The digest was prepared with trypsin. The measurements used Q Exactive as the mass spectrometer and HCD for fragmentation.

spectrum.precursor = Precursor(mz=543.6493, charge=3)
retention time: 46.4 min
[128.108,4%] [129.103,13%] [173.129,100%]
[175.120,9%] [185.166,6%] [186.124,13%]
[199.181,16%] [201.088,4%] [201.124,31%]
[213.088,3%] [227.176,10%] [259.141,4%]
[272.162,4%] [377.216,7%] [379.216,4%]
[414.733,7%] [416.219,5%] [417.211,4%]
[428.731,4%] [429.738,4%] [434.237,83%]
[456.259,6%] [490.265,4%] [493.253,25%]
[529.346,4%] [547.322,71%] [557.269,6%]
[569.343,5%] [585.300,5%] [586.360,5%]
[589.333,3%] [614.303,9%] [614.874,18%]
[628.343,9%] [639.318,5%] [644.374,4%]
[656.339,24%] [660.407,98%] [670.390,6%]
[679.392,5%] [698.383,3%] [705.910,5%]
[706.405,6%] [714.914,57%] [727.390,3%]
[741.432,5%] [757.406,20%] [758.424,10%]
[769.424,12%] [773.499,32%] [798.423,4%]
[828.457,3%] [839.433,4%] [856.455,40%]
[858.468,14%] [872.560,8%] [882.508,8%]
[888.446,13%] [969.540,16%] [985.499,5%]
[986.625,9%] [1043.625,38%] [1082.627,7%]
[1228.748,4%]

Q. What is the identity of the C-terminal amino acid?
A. R (arginine).

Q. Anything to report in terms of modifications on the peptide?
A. No modification to report.

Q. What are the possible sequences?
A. TVAEGKGNVILIGTTR
Match confidence: 99%

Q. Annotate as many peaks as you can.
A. 173.129 a2, 175.120 y1, 186.124 internal GK, 199.181 internal IL-CO, 201.088 internal AE, 201.124 b2, 227.176 internal IL, 259.141 y2-NH3, 272.162 b3, 377.216 y3, 417.211 y4-NH3, 428.731 b9^2+, 434.237 y4, 547.322 y5, 586.360 y11^2+, 614.874 y12^2+, 660.407 y6, 670.390 y13-H2O^2+, 679.392 y13^2+, 705.910 y14-H2O^2+, 706.405 y14-NH3^2+, 714.914 y14^2+, 828.457 a9, 839.433 b9-NH3, 856.455 b9, 872.560 y8, 969.540 b10, 1043.625 y10, 1082.627 b11, 1228.748 y12
Likely co-fragmented peptide: VPDEDLAGLR (2+, m/z 542.79): 529.346 y5, 644.374 y6, 888.446 y8, 985.499 y9